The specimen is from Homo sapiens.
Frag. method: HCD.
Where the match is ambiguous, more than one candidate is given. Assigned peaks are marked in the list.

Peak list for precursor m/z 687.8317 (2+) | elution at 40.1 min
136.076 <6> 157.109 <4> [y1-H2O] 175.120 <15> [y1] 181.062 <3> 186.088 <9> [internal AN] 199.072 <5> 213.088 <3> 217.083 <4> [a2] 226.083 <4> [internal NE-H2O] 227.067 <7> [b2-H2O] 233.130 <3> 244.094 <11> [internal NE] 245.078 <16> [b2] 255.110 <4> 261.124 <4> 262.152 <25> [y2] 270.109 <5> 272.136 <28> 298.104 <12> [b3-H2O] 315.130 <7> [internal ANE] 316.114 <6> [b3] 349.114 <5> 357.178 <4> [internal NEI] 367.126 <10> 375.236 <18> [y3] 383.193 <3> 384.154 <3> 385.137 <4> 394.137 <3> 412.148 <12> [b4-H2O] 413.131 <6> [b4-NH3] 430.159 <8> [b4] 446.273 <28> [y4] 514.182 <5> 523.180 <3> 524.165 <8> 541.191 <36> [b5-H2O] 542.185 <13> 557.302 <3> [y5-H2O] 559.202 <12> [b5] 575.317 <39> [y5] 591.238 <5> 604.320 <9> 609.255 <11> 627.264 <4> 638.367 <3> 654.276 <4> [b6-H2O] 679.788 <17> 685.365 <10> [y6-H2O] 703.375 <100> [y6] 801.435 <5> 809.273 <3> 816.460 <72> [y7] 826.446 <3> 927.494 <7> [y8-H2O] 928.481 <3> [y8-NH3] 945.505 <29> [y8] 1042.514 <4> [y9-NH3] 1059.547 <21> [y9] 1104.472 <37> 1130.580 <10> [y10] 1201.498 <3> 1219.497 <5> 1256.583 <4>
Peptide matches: {"EDANEIQEALSR": "99%"}
Modifications: none
Precursor mass error: +4.8 ppm
Source protein: Charged multivesicular body protein 5 (CHMP5, Q9NZZ3)
Measured neutral mass: 1373.649 Da
Order not fixed by the main ion series: E1-D2